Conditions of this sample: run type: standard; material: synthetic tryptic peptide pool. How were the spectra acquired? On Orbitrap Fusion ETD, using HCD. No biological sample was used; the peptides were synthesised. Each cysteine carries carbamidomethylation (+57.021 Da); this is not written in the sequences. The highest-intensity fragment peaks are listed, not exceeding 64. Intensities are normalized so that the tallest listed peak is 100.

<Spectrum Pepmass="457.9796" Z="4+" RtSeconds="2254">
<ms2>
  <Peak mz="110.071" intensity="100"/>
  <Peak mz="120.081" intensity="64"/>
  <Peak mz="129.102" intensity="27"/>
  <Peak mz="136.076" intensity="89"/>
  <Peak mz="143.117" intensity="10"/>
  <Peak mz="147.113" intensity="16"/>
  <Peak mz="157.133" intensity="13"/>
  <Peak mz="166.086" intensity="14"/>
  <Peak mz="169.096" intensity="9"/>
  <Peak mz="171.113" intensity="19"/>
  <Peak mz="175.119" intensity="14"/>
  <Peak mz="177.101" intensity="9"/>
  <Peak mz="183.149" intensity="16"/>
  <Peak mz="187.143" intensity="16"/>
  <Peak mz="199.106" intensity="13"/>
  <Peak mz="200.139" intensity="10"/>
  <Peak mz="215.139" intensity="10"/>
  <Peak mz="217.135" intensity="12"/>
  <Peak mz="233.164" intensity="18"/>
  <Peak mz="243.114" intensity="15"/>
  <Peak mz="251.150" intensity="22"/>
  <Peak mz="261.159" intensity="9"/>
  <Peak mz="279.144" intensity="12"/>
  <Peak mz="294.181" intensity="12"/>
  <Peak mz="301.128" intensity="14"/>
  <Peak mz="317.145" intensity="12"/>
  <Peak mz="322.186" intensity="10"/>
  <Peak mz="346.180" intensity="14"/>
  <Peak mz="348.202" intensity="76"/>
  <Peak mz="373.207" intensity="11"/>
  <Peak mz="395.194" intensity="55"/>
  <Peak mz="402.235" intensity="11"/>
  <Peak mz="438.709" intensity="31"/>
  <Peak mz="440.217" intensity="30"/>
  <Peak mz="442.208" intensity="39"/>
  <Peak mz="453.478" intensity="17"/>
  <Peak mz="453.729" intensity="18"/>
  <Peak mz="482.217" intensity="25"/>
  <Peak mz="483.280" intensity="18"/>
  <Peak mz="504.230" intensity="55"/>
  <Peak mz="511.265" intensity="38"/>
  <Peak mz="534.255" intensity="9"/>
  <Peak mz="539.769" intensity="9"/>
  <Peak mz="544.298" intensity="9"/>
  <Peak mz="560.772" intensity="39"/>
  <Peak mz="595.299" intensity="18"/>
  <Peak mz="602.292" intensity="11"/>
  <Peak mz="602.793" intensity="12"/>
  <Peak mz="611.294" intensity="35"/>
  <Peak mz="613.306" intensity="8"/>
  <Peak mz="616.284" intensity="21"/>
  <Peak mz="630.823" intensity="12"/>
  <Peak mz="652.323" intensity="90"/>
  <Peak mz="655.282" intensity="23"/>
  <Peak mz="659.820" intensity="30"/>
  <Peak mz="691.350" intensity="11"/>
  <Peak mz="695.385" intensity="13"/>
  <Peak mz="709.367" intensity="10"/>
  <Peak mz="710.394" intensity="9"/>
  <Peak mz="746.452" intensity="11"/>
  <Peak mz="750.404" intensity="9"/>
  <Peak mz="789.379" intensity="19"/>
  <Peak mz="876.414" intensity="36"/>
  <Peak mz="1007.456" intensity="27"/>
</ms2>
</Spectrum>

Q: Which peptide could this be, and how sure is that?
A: PLHYPTIMSHGLCFR
Confidence in the match: 0.99

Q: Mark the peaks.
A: 175.119 -> y_1 +R; 322.186 -> y_2 +F; 482.217 -> y_3 +C; 595.299 -> y_4 +L; 652.323 -> y_5 +G; 789.379 -> y_6 +H; 395.194 -> y_6(2+); 876.414 -> y_7 +S; 438.709 -> y_7(2+); 1007.456 -> y_8 +M; 504.230 -> y_8(2+); 560.772 -> y_9(2+) +I; 611.294 -> y_10(2+) +T; 659.820 -> y_11(2+) +P; 440.217 -> y_11(3+); 348.202 -> b_3 +PLH; 511.265 -> b_4 +Y; 709.367 -> b_6 +PT; 602.292 -> y_10-H2O(2+); 691.350 -> b_6-H2O; 346.180 -> b_6-H2O(2+); 183.149 -> a_2; 453.478 -> parent-H2O(4+); 143.117 -> GL-CO internal; 171.113 -> GL internal; 187.143 -> TI-CO internal; 199.106 -> PT internal; 215.139 -> TI internal; 251.150 -> LH internal; 301.128 -> HY internal; 110.071 -> imm. H; 120.081 -> imm. F; 136.076 -> imm. Y; 453.729 -> parent-H2O(4+) M+1; 602.793 -> y_10-H2O(2+) M+1

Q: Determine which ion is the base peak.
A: Peak at m/z 110.071, assigned imm. H: the immonium ion of histidine.

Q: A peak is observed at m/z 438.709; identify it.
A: m/z 438.709 is y_7(2+): the last 7 residues (SHGLCFR), charge 2+.

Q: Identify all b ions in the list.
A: b3, b4 and b6.

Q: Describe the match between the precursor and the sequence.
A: Referenced to the computed m/z of 457.9801, the error is -1.1 ppm.